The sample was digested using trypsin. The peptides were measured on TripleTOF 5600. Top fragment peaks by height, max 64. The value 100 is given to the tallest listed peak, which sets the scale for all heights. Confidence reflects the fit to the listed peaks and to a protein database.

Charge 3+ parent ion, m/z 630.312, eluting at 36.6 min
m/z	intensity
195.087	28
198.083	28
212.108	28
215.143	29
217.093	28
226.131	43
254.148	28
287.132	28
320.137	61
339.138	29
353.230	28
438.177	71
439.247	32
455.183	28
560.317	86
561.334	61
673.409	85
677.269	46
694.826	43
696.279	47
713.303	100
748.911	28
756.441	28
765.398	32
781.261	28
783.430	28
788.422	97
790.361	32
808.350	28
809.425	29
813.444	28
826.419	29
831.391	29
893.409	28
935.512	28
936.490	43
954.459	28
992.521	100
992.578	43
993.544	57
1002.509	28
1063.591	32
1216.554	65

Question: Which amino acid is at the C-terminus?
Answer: The residue is arginine (R).

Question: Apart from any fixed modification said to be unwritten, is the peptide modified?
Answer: Negative.

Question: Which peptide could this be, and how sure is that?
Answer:
- HGENTSSLAGFDIQTVGR - very strong

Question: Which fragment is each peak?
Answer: [(560.317, "y5"), (673.409, "y6 +I"), (788.422, "y7 +D"), (935.512, "y8 +F"), (992.521, "y9 +G"), (1063.591, "y10 +A"), (783.430, "y15²⁺"), (195.087, "b2 +HG"), (438.177, "b4 +EN"), (713.303, "b7 +TSS"), (954.459, "b10 +LAG"), (1216.554, "b12 +FD"), (696.279, "b7-NH3"), (808.350, "b8-H2O")]

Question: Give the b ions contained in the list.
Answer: b2, b4, b7, b10 and b12.

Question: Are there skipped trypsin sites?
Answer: None present.

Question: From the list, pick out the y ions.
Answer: y5, y6, y7, y8, y9, y10 and y15.